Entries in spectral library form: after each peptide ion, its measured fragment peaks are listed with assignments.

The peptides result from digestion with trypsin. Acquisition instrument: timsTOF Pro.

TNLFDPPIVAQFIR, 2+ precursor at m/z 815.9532
216.096 3 b2
277.115 1
329.179 9 b3
376.184 4 int. LFD
379.146 2
431.227 4
435.269 4 y3
448.253 3 a4
476.247 3 b4
478.297 1 int. PPIVA
490.225 1 int. NLFD
508.186 2
527.245 1
563.271 1
563.328 3 y4
573.267 2 b5-H2O
574.248 2 b5-NH3
577.343 1
591.277 6 b5
634.365 9 y5
664.379 5
733.434 7 y6
782.858 1
793.414 2
846.517 3 y7
880.448 5 b8-H2O
943.571 13
943.573 2 y8
981.496 10
1023.587 2 y9-NH3
1040.622 100 y9
1089.538 2
1128.571 4
1155.651 16 y10
1257.607 2
1302.715 6 y11
1403.676 2
1404.686 2
1415.809 3 y12
1612.872 1
Est. probability: 0.99